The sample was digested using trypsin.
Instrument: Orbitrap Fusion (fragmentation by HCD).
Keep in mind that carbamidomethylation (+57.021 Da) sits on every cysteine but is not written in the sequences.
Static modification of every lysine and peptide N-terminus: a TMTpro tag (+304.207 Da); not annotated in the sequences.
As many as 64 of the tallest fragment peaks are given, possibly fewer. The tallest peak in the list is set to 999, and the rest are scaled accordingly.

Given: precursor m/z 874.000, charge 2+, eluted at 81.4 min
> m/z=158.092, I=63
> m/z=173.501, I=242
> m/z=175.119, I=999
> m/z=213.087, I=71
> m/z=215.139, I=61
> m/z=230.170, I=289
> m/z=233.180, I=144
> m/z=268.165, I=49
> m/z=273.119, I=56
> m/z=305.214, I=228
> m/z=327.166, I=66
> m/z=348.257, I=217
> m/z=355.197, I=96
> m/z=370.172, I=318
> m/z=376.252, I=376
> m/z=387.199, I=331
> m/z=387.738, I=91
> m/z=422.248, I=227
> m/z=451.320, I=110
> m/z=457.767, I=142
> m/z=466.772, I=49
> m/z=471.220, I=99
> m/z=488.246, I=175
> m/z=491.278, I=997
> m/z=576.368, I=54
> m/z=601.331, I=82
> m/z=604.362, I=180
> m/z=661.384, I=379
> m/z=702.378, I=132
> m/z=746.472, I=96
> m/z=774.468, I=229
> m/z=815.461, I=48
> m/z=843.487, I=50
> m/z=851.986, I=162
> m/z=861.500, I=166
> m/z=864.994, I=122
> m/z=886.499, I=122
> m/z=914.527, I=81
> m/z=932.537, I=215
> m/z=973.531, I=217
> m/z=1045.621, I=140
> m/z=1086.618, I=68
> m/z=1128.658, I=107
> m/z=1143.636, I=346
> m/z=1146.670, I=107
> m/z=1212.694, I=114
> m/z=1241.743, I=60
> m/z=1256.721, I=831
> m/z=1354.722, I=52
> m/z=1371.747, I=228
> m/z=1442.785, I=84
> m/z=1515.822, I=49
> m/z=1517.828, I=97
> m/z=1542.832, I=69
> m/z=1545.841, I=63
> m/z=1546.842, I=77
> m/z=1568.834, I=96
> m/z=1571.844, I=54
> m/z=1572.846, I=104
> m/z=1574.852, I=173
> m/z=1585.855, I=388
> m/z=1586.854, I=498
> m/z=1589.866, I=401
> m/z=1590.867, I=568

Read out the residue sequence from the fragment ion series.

The neutral mass is 1745.985 Da for the 2+ precursor at m/z 874.000.

y ions, from the C-terminus, starting at water plus a proton (19.018):
y1 175.119: +156.101 = R
y3 387.199: +212.080 = a gap that could be D + P
y4 488.246: +101.047 = T
y5 601.331: +113.085 = L/I
y6 702.378: +101.047 = T
y7 815.461: +113.083 = L/I
y8 886.499: +71.038 = A
y9 973.531: +87.032 = S
y10 1086.618: +113.087 = L/I
y11 1143.636: +57.018 = G
y12 1256.721: +113.085 = L/I
y13 1371.747: +115.026 = D
Going from the last y ion to the whole peptide (MH+): 375.25 = A with the terminal +304.21

b series read N-terminus first; origin at a proton (1.007):
b1 376.252: +375.245 = A with the terminal +304.21
b2 491.278: +115.026 = D
b3 604.362: +113.084 = L/I
b4 661.384: +57.022 = G
b5 774.468: +113.084 = L/I
b6 861.500: +87.032 = S
b7 932.537: +71.037 = A
b8 1045.621: +113.084 = L/I
b9 1146.670: +101.049 = T

Putting the steps together: ADLGLSALTLT[212.080]R. This is not a full sequence. Read L as L or I.

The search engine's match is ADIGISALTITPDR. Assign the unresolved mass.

212.080 = PD (calculated 212.080)
Whole peptide: calculated 1745.985 Da, measured 1745.985.

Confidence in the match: 99%
Peak assignments: [(158.092, "y1-NH3+"), (175.119, "y1+"), (213.087, "internal PD"), (215.139, "internal LT"), (273.119, "y2-NH3+"), (305.214, "tag ion"), (348.257, "a1+"), (370.172, "y3-NH3+"), (376.252, "b1+"), (387.199, "y3+"), (471.220, "y4-NH3+"), (488.246, "y4+"), (491.278, "b2+"), (576.368, "a3+"), (601.331, "y5+"), (604.362, "b3+"), (661.384, "b4+"), (702.378, "y6+"), (746.472, "a5+"), (774.468, "b5+"), (815.461, "y7+"), (843.487, "b6-H2O+"), (861.500, "b6+"), (864.994, "p-H2O++"), (886.499, "y8+"), (914.527, "b7-H2O+"), (932.537, "b7+"), (973.531, "y9+"), (1045.621, "b8+"), (1086.618, "y10+"), (1128.658, "b9-H2O+"), (1143.636, "y11+"), (1146.670, "b9+"), (1241.743, "b10-H2O+"), (1256.721, "y12+"), (1354.722, "y13-NH3+"), (1371.747, "y13+")]